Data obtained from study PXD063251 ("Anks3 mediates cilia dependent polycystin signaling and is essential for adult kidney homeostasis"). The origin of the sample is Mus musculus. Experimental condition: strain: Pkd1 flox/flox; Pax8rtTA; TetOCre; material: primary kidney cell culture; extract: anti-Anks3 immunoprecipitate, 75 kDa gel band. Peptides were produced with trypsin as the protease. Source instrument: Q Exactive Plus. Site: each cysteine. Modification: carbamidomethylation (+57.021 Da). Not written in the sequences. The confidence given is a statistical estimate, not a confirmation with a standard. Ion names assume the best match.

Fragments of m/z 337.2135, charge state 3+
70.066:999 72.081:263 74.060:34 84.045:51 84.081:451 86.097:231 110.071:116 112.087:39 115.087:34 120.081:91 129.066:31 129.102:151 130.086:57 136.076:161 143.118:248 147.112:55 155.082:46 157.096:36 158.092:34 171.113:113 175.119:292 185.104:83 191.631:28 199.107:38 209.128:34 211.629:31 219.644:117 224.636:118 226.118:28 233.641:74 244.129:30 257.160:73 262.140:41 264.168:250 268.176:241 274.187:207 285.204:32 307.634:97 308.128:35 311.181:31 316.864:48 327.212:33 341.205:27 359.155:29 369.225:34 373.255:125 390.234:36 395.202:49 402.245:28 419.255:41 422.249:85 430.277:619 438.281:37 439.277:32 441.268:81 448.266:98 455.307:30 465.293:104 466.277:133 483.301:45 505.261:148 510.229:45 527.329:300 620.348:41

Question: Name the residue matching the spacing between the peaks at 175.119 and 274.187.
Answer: The interval measures 99.068 and matches valine (V), residue mass 99.068.

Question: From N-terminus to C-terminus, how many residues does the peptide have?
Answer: Number of residues: 9.

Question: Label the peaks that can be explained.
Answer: 175.119 = y1, 274.187 = y2, 373.255 = y3, 430.277 = y4, 527.329 = y5, 264.168 = y5 2+, 441.268 = y8 2+, 285.204 = b2, 191.631 = b3 2+, 483.301 = b4, 158.092 = y1-NH3, 257.160 = y2-NH3, 268.176 = b2-NH3, 465.293 = b4-H2O, 466.277 = b4-NH3, 233.641 = b4-NH3 2+, 620.348 = b6-NH3, 455.307 = a4, 129.102 = int. GV-CO, 155.082 = int. PG, 157.096 = int. GV, 171.113 = int. PT-CO, 199.107 = int. PT, 70.066 = immonium P, 72.081 = immonium V, 74.060 = immonium T, 84.081 = immonium K-NH3, 112.087 = immonium R-NH3

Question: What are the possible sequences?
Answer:
1. KRPTPGVVR [almost certain]

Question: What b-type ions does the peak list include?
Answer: b2, b3 and b4.

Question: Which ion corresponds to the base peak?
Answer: The peak at m/z 70.066 is the ion immonium P, which here means the immonium ion of proline.

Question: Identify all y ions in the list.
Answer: y1, y2, y3, y4, y5 and y8.